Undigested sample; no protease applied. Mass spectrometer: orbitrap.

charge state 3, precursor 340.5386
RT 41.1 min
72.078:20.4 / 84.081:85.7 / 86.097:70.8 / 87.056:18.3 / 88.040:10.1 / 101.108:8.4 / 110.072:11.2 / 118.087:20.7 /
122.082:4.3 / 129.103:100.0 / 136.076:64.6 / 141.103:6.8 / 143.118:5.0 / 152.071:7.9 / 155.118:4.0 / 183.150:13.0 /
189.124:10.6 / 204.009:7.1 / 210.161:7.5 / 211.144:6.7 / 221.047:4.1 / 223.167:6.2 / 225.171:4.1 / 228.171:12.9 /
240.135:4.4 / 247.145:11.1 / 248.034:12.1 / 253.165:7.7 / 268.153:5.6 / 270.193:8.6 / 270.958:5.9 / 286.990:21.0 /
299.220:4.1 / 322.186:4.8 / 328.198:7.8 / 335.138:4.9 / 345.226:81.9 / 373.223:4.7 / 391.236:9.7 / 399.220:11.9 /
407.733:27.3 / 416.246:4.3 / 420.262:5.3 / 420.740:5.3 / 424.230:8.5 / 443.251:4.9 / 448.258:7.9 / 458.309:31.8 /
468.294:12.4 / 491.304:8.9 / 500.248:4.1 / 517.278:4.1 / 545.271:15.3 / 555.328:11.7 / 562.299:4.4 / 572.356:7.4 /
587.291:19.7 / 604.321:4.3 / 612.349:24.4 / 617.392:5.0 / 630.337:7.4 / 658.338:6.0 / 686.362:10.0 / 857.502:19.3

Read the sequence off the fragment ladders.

The precursor's neutral mass is 1018.594 Da, given m/z 340.5386 and charge 3+.

y series read C-terminus first; origin at water plus a proton (19.018):
y1 118.087: +99.069 = V
y2 189.124: +71.037 = A
y3 345.226: +156.102 = R
y4 458.309: +113.083 = L/I
y5 572.356: +114.047 = N
Gap from the last y ion to MH+: 447.25 = unidentified residues

b ions: N-terminus first, starting mass one proton (1.007):
b2 228.171: +227.164 = tentatively K + V, order unknown
b3 391.236: +163.065 = Y
b4 448.258: +57.022 = G
b5 562.299: +114.041 = N

Result: [227.164 Da]YGNLRAV, incomplete where a mass is shown. Each L may be isoleucine.

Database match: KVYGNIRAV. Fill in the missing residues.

KV accounts for the 227.164 gap (calc. 227.163).
Whole peptide: calculated 1018.592 Da, measured 1018.594.

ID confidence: 0.99
Annotation: 84.08 [immonium K-NH3], 86.10 [immonium L/I], 87.06 [immonium N], 101.11 [a1], 118.09 [y1], 136.08 [immonium Y], 189.12 [y2], 210.16 [b2-H2O], 211.14 [b2-NH3], 228.17 [b2], 270.19 [internal IR], 328.20 [y3-NH3], 335.14 [internal YGN], 345.23 [y3], 373.22 [b3-H2O], 391.24 [b3], 407.73 [b7-NH3^2], 416.25 [b7^2], 420.26 [a4], 443.25 [b8-NH3^2], 448.26 [b4], 458.31 [y4], 545.27 [b5-NH3], 555.33 [y5-NH3], 562.30 [b5], 572.36 [y5], 612.35 [y6-NH3]